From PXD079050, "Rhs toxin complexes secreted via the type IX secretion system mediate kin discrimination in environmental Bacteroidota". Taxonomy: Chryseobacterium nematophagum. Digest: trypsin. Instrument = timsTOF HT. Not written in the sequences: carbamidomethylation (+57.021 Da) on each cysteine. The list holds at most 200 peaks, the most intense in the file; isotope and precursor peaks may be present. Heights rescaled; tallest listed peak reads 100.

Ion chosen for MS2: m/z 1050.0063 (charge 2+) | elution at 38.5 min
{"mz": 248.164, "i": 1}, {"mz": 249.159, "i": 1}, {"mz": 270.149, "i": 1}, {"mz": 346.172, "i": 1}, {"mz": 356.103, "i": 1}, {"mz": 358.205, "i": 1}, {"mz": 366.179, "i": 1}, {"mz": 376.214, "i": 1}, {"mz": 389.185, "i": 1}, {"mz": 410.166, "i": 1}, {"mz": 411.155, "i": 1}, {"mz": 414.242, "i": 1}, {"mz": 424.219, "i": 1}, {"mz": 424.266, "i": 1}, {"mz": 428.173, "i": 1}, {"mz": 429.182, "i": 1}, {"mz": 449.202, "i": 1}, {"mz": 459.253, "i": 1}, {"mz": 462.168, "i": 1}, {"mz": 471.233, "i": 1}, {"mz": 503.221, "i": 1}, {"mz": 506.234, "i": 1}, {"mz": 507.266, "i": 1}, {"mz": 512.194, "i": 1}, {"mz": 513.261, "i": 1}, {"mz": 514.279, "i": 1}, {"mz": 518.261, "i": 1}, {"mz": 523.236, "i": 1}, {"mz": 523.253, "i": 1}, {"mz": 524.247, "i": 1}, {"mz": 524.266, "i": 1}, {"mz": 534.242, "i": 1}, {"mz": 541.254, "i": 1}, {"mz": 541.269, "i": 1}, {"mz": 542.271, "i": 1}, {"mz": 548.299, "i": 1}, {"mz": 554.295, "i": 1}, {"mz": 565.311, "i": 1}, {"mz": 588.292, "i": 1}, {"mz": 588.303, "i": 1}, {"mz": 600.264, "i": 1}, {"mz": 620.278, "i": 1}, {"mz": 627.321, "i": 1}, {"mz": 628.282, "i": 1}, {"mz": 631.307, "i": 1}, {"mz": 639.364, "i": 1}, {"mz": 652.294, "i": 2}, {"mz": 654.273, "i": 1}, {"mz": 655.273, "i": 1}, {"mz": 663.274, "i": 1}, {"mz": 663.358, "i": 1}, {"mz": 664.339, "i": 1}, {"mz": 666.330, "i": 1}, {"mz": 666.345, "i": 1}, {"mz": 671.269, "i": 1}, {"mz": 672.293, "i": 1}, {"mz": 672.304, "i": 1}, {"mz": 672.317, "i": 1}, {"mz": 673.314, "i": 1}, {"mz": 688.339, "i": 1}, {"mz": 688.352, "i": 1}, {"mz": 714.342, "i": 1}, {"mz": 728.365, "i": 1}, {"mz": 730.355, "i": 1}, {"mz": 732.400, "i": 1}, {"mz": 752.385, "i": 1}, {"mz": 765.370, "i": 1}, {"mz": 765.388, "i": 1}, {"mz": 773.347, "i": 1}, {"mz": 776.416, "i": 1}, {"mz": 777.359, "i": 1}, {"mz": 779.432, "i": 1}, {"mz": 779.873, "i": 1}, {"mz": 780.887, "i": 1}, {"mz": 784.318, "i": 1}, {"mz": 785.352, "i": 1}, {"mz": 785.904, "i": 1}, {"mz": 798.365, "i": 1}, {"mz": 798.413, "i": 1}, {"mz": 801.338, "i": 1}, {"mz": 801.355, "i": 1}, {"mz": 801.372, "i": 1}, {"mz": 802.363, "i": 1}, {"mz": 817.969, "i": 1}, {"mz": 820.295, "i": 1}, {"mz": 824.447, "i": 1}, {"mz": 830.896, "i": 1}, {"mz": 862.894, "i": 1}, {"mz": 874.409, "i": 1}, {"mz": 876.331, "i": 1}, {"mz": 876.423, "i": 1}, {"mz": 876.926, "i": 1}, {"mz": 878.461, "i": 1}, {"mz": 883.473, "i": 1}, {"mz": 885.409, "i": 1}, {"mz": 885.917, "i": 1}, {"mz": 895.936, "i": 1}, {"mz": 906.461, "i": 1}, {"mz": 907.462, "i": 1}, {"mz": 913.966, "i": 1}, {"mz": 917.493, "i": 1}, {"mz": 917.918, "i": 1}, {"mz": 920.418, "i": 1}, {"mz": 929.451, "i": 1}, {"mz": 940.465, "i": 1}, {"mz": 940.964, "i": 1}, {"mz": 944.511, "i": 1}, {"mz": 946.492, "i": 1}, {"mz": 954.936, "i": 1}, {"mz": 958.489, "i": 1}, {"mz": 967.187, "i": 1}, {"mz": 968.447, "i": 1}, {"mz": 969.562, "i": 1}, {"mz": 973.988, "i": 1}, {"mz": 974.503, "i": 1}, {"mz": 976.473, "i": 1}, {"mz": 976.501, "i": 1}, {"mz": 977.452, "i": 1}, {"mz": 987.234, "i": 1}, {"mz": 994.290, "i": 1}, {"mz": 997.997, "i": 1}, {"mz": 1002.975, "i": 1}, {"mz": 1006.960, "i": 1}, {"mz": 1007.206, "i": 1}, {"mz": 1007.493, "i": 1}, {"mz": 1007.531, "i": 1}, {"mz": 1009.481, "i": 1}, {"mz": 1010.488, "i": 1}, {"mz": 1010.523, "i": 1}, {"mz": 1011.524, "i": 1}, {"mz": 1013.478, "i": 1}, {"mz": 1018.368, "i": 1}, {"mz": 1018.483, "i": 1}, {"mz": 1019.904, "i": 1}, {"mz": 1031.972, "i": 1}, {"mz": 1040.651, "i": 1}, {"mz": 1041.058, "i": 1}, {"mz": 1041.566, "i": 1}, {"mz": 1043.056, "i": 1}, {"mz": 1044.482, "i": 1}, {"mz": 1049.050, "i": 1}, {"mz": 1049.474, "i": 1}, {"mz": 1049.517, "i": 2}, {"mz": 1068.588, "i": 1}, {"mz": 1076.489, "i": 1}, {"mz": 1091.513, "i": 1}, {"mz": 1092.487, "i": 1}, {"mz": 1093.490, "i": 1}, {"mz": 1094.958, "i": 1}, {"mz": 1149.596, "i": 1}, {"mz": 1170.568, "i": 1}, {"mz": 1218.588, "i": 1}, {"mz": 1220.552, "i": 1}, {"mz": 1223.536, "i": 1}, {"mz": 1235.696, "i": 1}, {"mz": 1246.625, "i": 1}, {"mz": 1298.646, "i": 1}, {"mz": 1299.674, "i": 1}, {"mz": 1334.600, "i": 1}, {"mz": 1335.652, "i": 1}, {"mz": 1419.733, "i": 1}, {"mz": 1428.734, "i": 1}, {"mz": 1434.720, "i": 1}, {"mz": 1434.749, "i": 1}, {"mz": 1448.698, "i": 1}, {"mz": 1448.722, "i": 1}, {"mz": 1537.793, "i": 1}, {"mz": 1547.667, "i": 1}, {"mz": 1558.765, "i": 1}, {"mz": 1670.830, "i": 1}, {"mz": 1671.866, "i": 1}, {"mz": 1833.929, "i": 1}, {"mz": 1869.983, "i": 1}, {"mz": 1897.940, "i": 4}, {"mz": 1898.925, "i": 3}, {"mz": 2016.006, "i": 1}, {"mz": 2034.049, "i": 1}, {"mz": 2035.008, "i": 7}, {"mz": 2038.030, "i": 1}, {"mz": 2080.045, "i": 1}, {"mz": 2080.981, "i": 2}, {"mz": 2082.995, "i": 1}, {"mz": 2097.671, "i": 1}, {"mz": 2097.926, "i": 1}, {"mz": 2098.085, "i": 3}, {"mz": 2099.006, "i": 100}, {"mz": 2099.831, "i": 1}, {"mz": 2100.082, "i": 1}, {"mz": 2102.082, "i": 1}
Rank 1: SNPELMQ[+0.9840]KYELLEM[+15.9949]QTK
Estimated confidence: low, 45%
Other candidates: another sequence or form, low, 55%
Neutral mass: 2097.998 Da
Labelled peaks:
| m/z | ion |
|---|---|
| 248.164 | y2 |
| 358.205 | y3-H2O |
| 376.214 | y3 |
| 410.166 | b4-H2O |
| 411.155 | b4-NH3 |
| 428.173 | b4 |
| 459.253 | y4-CH4SO |
| 506.234 | y4-NH3 |
| 523.253 | y4 |
| 541.254 | b5 |
| 588.303 | y5-CH4SO |
| 652.294 | y5 |
| 655.273 | b6-NH3 |
| 672.304 | b6 |
| 765.388 | y6 |
| 773.347 | a7 |
| 779.873 | y12(2+) |
| 784.318 | b7-NH3 |
| 801.338 | b7 |
| 878.461 | y7 |
| 917.918 | b15-NH3(2+) |
| 929.451 | b8 |
| 940.465 | y15-H2O(2+) |
| 940.964 | y15-H2O(2+)+i |
| 968.447 | b16-NH3(2+) |
| 1007.493 | y8 |
| 1092.487 | b9 |
| 1093.490 | b9+i |
| 1170.568 | y9 |
| 1298.646 | y10 |
| 1558.765 | y12 |
| 1671.866 | y13 |
| 1833.929 | y15-CH4SO |
| 1897.940 | y15 |
| 2099.006 | p |